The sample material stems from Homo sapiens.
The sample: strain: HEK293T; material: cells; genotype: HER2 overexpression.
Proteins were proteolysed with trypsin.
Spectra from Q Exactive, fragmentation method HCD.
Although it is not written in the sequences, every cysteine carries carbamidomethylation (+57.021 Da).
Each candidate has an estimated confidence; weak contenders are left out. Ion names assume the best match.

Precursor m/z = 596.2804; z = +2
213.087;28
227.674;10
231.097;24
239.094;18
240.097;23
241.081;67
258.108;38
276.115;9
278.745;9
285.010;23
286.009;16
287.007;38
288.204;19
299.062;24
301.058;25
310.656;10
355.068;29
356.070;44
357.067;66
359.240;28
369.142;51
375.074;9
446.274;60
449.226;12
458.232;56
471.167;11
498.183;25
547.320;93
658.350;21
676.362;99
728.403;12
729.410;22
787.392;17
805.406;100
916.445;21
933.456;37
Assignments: 288.204 = y2 +IR, 359.240 = y3 +A, 446.274 = y4 +S, 547.320 = y5 +T, 676.362 = y6 +E, 805.406 = y7 +E, 933.456 = y8 +Q, 658.350 = y6-H2O, 787.392 = y7-H2O, 916.445 = y8-NH3, 458.232 = y8-H2O++, 241.081 = b2-H2O, 369.142 = b3-H2O, 498.183 = b4-H2O, 231.097 = a2, 240.097 = int EQ-H2O, 258.108 = int EQ
First choice: EEQEETSAIR (almost certain)
Chemical formula: C47H78N14O22
Precursor error: +4.0 ppm
Bond coverage: 7 of 9
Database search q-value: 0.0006
Protein match: Protein transport protein Sec24D (SEC24D, O94855)
Measured neutral mass: 1190.546 Da